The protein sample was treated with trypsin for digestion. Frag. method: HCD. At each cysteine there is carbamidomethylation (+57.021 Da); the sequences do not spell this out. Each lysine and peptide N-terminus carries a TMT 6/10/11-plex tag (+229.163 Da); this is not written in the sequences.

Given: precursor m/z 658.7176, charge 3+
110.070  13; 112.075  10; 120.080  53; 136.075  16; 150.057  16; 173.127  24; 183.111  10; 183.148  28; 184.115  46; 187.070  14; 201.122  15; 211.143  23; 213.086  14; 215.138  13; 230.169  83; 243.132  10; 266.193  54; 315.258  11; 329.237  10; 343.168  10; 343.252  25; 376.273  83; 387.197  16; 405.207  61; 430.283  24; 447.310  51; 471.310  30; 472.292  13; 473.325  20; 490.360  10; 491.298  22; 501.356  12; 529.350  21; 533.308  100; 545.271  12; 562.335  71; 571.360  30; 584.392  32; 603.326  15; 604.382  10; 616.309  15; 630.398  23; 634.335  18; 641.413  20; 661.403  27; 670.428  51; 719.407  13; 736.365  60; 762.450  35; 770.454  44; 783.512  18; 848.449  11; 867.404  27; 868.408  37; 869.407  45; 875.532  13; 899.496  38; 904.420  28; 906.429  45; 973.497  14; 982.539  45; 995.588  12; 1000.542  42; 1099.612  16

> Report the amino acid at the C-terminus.
Lysine (K).

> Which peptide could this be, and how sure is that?
IQIGEETVITVDAK
Estimated confidence: 99%

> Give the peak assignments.
y1	376.273
y2	447.310
y3	562.335
y4	661.403
y5	762.450
y6	875.532
b1	343.252
b2	471.310
b3	584.392
b4	641.413
b5	770.454
b6	899.496
b7	1000.542
b8	1099.612
y2-NH3	430.283
b7-H2O	982.539
a1	315.258
cleaved tag	230.169

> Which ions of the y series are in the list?
y1, y2, y3, y4, y5 and y6.

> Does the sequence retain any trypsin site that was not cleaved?
There are none.

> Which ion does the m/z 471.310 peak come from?
Peak at m/z 471.310, assigned b2: the first 2 residues (IQ), charge 1+.

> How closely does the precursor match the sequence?
Calc. m/z 658.7223, error -7.1 ppm.